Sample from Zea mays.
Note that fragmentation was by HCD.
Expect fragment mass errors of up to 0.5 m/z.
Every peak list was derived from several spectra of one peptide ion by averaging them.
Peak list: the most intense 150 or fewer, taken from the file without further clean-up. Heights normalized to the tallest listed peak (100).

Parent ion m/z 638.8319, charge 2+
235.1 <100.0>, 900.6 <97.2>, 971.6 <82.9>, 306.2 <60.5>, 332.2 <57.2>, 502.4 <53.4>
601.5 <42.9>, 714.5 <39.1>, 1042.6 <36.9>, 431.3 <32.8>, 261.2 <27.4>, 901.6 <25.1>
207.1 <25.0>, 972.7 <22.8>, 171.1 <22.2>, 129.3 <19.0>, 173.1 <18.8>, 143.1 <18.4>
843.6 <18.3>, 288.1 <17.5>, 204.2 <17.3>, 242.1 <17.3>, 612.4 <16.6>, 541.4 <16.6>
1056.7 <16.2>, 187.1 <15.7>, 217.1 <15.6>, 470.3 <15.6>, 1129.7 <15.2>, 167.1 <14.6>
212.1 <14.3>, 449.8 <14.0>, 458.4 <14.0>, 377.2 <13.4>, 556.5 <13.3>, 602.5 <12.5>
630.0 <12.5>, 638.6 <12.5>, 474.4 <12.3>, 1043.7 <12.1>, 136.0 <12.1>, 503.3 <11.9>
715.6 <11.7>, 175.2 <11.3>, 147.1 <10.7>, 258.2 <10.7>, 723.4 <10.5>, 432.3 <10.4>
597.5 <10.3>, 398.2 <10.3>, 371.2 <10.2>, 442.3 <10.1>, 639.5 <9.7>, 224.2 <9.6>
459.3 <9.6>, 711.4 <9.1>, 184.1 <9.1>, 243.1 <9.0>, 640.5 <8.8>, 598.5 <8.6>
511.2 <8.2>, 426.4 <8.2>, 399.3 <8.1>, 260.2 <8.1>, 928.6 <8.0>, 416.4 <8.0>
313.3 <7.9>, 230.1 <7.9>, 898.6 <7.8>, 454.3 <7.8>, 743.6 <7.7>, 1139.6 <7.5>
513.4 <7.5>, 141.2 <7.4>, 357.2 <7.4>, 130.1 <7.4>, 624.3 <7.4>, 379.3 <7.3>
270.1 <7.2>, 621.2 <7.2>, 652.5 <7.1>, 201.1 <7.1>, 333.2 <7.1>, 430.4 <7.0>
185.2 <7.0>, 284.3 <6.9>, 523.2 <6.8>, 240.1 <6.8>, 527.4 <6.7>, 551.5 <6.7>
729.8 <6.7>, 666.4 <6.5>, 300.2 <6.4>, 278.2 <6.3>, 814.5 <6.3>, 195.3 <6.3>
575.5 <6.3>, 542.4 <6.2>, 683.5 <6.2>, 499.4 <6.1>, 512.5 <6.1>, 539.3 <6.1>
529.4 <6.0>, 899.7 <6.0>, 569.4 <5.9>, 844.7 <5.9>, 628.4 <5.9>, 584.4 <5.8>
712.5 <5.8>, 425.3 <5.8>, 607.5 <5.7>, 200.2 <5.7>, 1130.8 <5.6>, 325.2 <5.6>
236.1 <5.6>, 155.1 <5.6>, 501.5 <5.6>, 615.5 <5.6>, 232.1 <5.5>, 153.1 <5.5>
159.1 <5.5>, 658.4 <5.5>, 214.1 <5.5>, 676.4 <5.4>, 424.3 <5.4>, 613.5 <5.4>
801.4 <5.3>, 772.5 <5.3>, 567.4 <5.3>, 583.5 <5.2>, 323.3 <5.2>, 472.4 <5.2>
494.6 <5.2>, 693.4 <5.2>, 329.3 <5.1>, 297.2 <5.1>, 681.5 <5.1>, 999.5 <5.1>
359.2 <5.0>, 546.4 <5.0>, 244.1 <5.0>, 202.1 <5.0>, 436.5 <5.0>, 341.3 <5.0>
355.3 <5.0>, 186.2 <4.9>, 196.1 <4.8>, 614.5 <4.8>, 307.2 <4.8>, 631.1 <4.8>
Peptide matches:
* M(ox)SAAGELVAVAGGK, 0.99
Modified residues: oxidation on M1 | Molecular formula: C53H93N15O19S | Share of listed intensity explained: 50%
Fragment annotation:
147.1 y1
187.1 y2-NH3
204.2 y2
207.1 a2
217.1 b2-H2O
235.1 b2
261.2 y3
278.2 a3
288.1 b3-H2O
306.2 b3
332.2 y4
359.2 b4-H2O
377.2 b4
431.3 y5
432.3 y5 M+1
502.4 y6
503.3 y6 M+1
584.4 y7-NH3
601.5 y7
602.5 y7 M+1
630.0 precursor-H2O++
658.4 b7-H2O
676.4 b7
714.5 y8
715.6 y8 M+1
843.6 y9
844.7 y9 M+1
900.6 y10
901.6 y10 M+1
971.6 y11
972.7 y11 M+1
1042.6 y12
1043.7 y12 M+1
1129.7 y13
1130.8 y13 M+1